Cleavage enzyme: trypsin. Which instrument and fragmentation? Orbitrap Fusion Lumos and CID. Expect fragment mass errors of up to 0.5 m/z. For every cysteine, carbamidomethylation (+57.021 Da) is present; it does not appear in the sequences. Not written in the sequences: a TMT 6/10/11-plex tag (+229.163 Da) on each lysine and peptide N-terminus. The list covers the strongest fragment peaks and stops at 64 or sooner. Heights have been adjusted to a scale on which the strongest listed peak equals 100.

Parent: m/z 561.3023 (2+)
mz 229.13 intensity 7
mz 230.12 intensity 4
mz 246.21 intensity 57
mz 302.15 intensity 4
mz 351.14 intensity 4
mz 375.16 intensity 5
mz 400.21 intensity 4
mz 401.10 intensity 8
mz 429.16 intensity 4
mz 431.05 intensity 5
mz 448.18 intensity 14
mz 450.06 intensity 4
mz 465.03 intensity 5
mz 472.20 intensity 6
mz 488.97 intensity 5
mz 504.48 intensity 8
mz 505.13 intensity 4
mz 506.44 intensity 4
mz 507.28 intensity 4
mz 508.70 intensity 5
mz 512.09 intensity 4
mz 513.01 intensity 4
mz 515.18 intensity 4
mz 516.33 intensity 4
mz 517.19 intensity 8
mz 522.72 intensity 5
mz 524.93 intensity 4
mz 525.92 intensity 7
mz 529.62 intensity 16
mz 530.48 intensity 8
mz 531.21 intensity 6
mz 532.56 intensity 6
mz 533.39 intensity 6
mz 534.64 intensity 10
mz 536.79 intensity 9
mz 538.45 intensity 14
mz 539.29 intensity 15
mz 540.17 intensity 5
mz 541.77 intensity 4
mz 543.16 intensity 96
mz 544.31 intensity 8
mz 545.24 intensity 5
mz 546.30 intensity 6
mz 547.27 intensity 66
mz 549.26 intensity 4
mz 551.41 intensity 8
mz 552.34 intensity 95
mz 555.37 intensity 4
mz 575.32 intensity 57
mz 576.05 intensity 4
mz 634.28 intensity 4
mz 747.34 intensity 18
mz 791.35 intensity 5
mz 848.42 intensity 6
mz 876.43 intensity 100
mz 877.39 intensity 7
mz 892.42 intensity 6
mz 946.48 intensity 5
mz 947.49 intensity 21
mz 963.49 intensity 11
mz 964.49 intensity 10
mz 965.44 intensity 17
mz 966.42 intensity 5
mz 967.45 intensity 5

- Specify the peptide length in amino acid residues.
  Its length is 8 residues.

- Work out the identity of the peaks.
  246.21: y2 +AR, 375.16: y3 +E, 575.32: y5 +SL, 791.35: y7 +TD, 547.27: b3 +TTD, 634.28: b4 +S, 747.34: b5 +L, 876.43: b6 +E, 947.49: b7 +A, 229.13: y2-NH3, 848.42: a6, 552.34: p-H2O²⁺, 877.39: b6 iso1

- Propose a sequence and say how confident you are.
  TTDSLEAR
Conf.: very strong